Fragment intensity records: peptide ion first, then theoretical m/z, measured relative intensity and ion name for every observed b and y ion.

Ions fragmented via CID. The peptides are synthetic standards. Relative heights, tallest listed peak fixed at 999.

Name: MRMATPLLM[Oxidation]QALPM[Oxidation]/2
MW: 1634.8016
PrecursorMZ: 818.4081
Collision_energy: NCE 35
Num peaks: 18
263.106 290 y2
376.190 40 y3
490.226 30 b4
575.286 20 y5
591.274 220 b5
630.817 40 b11^2+
687.359 130 b12^2+
722.321 50 y6
735.885 40 b13^2+
801.411 60 b7
835.405 10 y7
914.495 110 b8
1045.542 210 y9
1061.530 60 b9
1146.590 40 y10
1189.589 30 b10
1260.626 90 b11
1373.710 999 b12

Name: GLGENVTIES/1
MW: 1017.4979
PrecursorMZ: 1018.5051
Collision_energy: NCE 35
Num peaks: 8
471.220 24 b5
548.293 24 y5
570.288 229 b6
662.336 36 y6
671.336 217 b7
784.420 999 b8
848.400 36 y8
913.463 842 b9

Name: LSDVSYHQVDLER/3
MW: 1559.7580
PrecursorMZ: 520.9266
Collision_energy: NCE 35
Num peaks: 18
175.119 20 y1
201.123 70 b2
316.150 30 b3
415.219 40 b4
417.246 20 y3
448.733 50 y7^2+
465.719 30 b8^2+
502.251 100 b5
530.265 50 y8^2+
532.273 40 y4
572.767 10 b10^2+
573.781 380 y9^2+
623.315 160 y10^2+
629.309 10 b11^2+
631.341 20 y5
680.828 999 y11^2+
724.344 509 y12^2+
759.400 20 y6

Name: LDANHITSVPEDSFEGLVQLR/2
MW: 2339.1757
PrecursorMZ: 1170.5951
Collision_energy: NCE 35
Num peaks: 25
416.262 20 y3
515.330 20 y4
551.257 60 b5
664.341 130 b6
685.436 70 y6
765.389 60 b7
814.478 20 y7
838.928 20 y15^2+
852.421 50 b8
951.489 270 b9
961.547 10 y8
964.000 20 y17^2+
1021.021 10 y18^2+
1048.542 200 b10
1056.540 90 y19^2+
1163.605 10 y10
1292.648 70 y11
1389.701 999 y12
1488.769 90 y13
1575.801 100 y14
1655.755 20 b15
1676.849 210 y15
1712.776 10 b16
1789.933 40 y16
1924.929 10 b18